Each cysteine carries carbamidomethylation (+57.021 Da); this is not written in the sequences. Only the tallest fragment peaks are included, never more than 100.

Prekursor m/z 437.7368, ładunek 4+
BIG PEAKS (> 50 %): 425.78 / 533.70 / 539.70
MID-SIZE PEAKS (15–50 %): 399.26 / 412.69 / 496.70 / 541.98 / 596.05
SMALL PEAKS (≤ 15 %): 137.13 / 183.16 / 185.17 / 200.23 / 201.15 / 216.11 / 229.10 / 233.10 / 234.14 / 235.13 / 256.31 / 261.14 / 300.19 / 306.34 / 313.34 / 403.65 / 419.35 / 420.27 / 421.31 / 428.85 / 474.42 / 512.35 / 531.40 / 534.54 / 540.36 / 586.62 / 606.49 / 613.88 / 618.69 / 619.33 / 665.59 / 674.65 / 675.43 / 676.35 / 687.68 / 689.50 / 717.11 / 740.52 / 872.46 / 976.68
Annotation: 185.17 = y1, 300.19 = y2, 399.26 = y3, 512.35 = y4, 613.88 = y10++, 687.68 = y11++, 539.70 = y13+++, 261.14 = b2, 872.46 = b7, 618.69 = b10++, 675.43 = b11++, 403.65 = y10-H2O+++, 233.10 = a2, 496.70 = y12+++ or b8-NH3++
Likeliest peptide: MENFDK(+8)VK(+8)DIIVDR(+10) - 99%
Modified residues: a heavy SILAC label on K6, a heavy SILAC label on K8 and a heavy SILAC label on R14 | Monoisotopic mass: 1746.9185 Da | Mass error: -0.2 ppm | Matched intensity: 42% | Backbone bonds with an ion: 9 of 13 | Protein match: Acyl carrier protein (acpP, A6QGD2) | Observed mass: 1746.918 Da | Order not fixed by the main ion series: D5-V7, K8-I10

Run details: Source organism: Staphylococcus aureus subsp. aureus str. Newman. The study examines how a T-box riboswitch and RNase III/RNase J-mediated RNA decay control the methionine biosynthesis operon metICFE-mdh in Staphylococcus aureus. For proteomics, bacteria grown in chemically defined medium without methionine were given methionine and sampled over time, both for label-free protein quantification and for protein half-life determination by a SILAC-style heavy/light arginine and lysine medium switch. Glass-bead lysis, TCEP reduction, iodoacetamide alkylation, tryptic in-solution digest, C18 ZipTip desalting; nanoLC (20 cm C18, 180 min acetonitrile gradient) on Orbitrap Elite/Velos Pro, full scan at 60,000 resolution, top-20 CID MS/MS in ion trap. Experimental condition: strain: Newman; material: cells; medium: chemically defined medium without methionine; treatment: methionine addition after methionine deprivation; dose: 10 mM methionine. Protease: trypsin. Fragments were measured at unit resolution, so match them within 0.5 m/z.